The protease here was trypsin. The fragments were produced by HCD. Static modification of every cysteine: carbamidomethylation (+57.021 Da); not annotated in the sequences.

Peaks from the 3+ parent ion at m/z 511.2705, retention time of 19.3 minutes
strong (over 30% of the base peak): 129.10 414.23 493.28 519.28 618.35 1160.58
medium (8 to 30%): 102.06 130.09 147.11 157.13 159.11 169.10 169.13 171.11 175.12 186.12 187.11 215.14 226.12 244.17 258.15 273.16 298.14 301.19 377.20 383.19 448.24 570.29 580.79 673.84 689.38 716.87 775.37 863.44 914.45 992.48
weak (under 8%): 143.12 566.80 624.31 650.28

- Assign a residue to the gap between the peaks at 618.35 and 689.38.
  The interval measures 71.03 and matches alanine (A), residue mass 71.04.

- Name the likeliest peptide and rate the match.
  - VSGKPAESSAVAATEK (confidence 99%)

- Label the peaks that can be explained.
  102.06 [imm. E]; 129.10 [y1-H2O]; 130.09 [y1-NH3]; 143.12 [internal-AV-CO]; 147.11 [y1]; 159.11 [a2]; 169.10 [b2-H2O]; 171.11 [internal-AV]; 186.12 [internal-GK]; 187.11 [b2]; 226.12 [b3-H2O]; 258.15 [y2-H2O]; 273.16 [internal-SGK]; 298.14 [internal-PAE]; 377.20 [y3]; 448.24 [y4]; 519.28 [y5]; 580.79 [y12²⁺]; 618.35 [y6]; 689.38 [y7]; 716.87 [y15²⁺]; 863.44 [y9]; 914.45 [b10]; 992.48 [y10]; 1160.58 [y12]

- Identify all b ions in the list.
  b2 and b10.

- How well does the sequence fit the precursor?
  With a calculated m/z of 511.2703, the error comes to +0.5 ppm.

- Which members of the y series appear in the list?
  y1, y3, y4, y5, y6, y7, y9, y10, y12 and y15.